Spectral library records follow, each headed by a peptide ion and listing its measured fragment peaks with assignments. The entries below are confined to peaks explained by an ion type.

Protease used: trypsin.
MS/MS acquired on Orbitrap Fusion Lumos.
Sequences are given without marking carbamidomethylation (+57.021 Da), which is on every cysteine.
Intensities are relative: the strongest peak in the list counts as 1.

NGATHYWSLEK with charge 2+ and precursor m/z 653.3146
102.055/0.16[immonium E] 110.071/0.41[immonium H]
129.102/0.44[y1-H2O] 130.086/0.68[y1-NH3]
144.077/0.12[a2] 147.112/0.79[y1]
172.071/0.67[b2] 226.082/0.21[b3-NH3]
239.113/0.19[internal TH] 243.108/0.34[b3]
258.143/0.64[y2-H2O] 276.155/0.31[y2]
389.238/0.15[y3] 453.222/0.19[a5]
463.199/0.13[b5-H2O] 476.271/0.51[y4]
481.215/0.26[b5] 481.740/0.45[y7^2]
532.262/0.24[y8^2] 596.291/0.26[y10^2]
616.287/0.14[a6] 644.276/0.42[b6]
825.412/1.00[y6] 830.362/0.17[b7]
899.379/0.44[b8-H2O] 962.472/0.68[y7]
1012.464/0.28[b9-H2O] 1045.512/0.13[y8-H2O]
1063.514/0.61[y8]
Posterior probability: 99%

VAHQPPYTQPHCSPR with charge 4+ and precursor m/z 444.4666
101.070/0.05[immonium Q] 110.071/0.13[immonium H]
136.075/0.06[immonium Y] 175.119/0.04[y1]
209.104/0.19[internal AH] 230.114/0.05[internal TQ]
233.128/0.07[internal PY-CO] 261.122/0.04[internal PY]
266.125/0.09[internal HQ] 308.171/0.10[b3]
337.162/0.08[internal AHQ] 359.202/0.06[y3]
432.200/0.04[y7-H2O^2] 436.230/0.17[b4]
519.232/0.14[y4] 533.283/0.10[b5]
560.287/0.04[b10^2] 612.777/0.05[y10-H2O^2]
656.292/0.19[y5] 753.344/1.00[y6]
864.383/0.09[y7-NH3] 881.403/0.09[y7]
982.454/0.08[y8] 1242.569/0.14[y10]
1339.616/0.28[y11] 1449.663/0.08[y12-H2O]
Posterior probability: 99%

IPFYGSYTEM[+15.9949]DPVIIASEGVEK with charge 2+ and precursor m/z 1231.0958
120.080/0.18[immonium F] 129.102/0.08[y1-H2O]
136.076/0.10[immonium Y] 147.113/0.11[y1]
183.148/0.16[a2] 211.143/0.35[b2]
217.133/0.30[internal PF-CO] 245.128/0.39[internal PF]
258.145/0.16[y2-H2O] 274.101/0.12[internal SEG]
276.155/0.22[y2] 340.201/0.12[b3-H2O]
358.213/0.25[b3] 408.191/0.17[internal PFY]
432.246/0.33[y4] 465.211/0.28[internal PFYG]
648.320/0.41[y6] 719.360/0.73[y7]
828.389/0.16[b7] 832.440/0.56[y8]
945.523/0.17[y9] 1141.640/1.00[y11]
1320.554/0.24[b11]
Posterior probability: 99%